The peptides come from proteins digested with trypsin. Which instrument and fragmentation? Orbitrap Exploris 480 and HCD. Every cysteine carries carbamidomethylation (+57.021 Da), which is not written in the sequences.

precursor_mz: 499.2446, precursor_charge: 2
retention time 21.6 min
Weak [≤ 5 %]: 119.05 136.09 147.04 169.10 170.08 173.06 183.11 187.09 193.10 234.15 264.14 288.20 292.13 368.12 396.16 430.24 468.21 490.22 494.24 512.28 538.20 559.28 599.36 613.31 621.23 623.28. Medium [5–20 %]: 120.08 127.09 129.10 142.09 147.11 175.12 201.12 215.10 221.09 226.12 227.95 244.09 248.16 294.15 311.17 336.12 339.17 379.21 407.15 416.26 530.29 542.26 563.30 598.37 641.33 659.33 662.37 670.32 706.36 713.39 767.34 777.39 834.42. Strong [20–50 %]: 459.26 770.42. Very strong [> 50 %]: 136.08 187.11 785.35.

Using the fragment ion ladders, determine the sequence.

The 2+ precursor at m/z 499.2446 corresponds to a neutral mass of 996.475 Da.

y ions read from the C-terminal end; the starting point is water plus a proton (19.018):
y1 175.12: +156.10 = R
y2 288.20: +113.08 = L/I
y3 416.26: +128.06 = Q
y4 563.30: +147.04 = M(+15.99)
y5 662.37: +99.07 = V
y6 777.39: +115.02 = D
y7 834.42: +57.03 = G
From the last y ion up to MH+: 163.06 = Y

Beginning at a proton (1.007), read the b ions from the N-terminus:
b2 221.09: +220.08 = a gap that could be G + Y
b3 336.12: +115.03 = D

The matched sequence, YGDVM(ox)QIR, has a theoretical mass of 996.470 Da. Caveat: nothing in these steps tells L from I.

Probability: 99%
Assignments:
immonium Y	136.08
y1	175.12
a2	193.10
b2	221.09
y2	288.20
b3	336.12
y3	416.26
y4	563.30
y5-CH4SO	598.37
y5	662.37
y6-CH4SO	713.39
y7-CH4SO	770.42
y6	777.39
y7	834.42
Probable second peptide in the scan: DVDGAYMTK (2+, m/z 500.23): y1 147.11, b2 215.10, y2 248.16, y4 542.26, y5 613.31, y6 670.32, y7 785.35